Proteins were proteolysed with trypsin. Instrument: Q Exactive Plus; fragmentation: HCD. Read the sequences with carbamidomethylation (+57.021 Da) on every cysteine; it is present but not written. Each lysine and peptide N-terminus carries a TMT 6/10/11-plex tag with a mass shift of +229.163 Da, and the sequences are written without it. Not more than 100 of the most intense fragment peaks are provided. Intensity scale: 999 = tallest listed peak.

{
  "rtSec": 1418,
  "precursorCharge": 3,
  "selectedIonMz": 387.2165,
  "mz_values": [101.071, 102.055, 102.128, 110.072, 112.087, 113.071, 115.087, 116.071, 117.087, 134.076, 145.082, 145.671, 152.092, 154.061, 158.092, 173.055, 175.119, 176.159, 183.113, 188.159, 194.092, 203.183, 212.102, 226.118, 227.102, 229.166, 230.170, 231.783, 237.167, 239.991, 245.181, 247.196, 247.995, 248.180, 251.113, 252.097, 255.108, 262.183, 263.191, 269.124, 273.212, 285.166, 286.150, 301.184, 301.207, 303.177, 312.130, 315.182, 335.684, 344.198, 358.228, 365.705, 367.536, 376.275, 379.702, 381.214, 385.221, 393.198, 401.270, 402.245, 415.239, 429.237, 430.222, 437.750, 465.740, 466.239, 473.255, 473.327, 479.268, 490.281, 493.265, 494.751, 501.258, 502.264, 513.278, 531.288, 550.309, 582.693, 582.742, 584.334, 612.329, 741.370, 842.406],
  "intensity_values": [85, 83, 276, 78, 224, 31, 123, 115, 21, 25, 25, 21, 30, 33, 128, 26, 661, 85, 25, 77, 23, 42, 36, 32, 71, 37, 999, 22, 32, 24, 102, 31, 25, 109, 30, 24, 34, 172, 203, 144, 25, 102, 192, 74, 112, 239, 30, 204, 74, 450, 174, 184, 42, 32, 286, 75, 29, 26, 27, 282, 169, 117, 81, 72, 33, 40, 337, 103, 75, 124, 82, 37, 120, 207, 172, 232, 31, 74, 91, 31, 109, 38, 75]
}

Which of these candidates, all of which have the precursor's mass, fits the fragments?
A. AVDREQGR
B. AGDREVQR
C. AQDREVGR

Candidate B, AGDREVQR. Count of matched b and y ions: 4 for A, 14 for B and 4 for C.

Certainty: 99%
Peak labels: imm(Q) (101.07), imm(E) (102.06), imm(R-NH3) (112.09), y2++ (152.09), y1-NH3+ (158.09), GD internal (173.06), y1+ (175.12), tag ion (230.17), a1+ (273.21), y2-H2O+ (285.17), y2-NH3+ (286.15), b1+ (301.21), y2+ (303.18), b4++ (315.18), y5-NH3++ (335.68), y5++ (344.20), b2+ (358.23), b5++ (379.70), prec-H2O+++ (381.21), y3-NH3+ (385.22), y6-NH3++ (393.20), y3+ (402.25), b6++ (429.24), y7++ (430.22), b3+ (473.26), b7++ (493.27), y4-H2O+ (513.28), y4+ (531.29), b4-NH3+ (612.33), b5-NH3+ (741.37), y7-NH3+ (842.41)